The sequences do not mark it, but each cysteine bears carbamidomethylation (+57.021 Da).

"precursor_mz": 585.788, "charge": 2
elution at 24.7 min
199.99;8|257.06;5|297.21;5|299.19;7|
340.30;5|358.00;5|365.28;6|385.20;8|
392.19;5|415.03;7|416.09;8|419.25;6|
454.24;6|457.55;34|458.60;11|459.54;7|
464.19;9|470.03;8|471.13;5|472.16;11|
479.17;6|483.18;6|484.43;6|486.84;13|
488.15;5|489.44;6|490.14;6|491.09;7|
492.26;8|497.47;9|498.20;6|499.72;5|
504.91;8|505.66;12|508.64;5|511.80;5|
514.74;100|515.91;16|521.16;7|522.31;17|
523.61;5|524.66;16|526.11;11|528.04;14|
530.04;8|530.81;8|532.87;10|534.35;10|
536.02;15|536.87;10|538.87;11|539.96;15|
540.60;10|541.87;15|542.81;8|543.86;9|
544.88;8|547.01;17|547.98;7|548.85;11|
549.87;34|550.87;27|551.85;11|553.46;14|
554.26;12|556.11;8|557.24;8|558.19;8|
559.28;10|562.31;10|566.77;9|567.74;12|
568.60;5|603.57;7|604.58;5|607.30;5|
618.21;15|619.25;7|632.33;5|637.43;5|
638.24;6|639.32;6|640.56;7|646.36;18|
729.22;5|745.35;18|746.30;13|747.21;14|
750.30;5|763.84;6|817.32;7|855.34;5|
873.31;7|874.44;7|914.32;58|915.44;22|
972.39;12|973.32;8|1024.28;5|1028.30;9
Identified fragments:
m/z 514.74: y10++
m/z 914.32: y9
m/z 457.55: y9++
m/z 549.87: y11++
m/z 915.44: y9 13C
m/z 547.01: y5
m/z 618.21: y6
m/z 1028.30: y10
m/z 547.98: y5 13C
m/z 619.25: y6 13C
m/z 817.32: y8
m/z 607.30: b7-NH3
m/z 1024.28: b11
m/z 729.22: y7-NH3
m/z 257.06: b3
Call: AANPAQAEEAAK
Est. probability: 0.99
Modifications: none
Monoisotopic mass: 1169.5677 Da
Explained intensity: 30%
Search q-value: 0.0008
From protein: cytochrome-c oxidase (ccoN-II, Q88F44)
Position in protein: 462-473
Protein's organism: Pseudomonas putida
Neutral mass: 1169.561 Da
Order taken from the database: A5-Q6, E8-A11

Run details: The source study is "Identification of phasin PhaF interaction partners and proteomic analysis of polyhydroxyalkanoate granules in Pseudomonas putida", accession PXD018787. Derived from Pseudomonas putida KT2440. Conditions of this sample: strain: KT2440; material: PHA granules; medium: M63 nitrogen-limited minimal medium with 15 mM sodium octanoate; time: 24 hours; extract: glycerol gradient granule isolation. The enzyme used for digestion was trypsin. Peptides were fragmented with CID and the spectra were recorded on LTQ Orbitrap Velos. Fragment masses are of low resolution, good to about 0.5 m/z.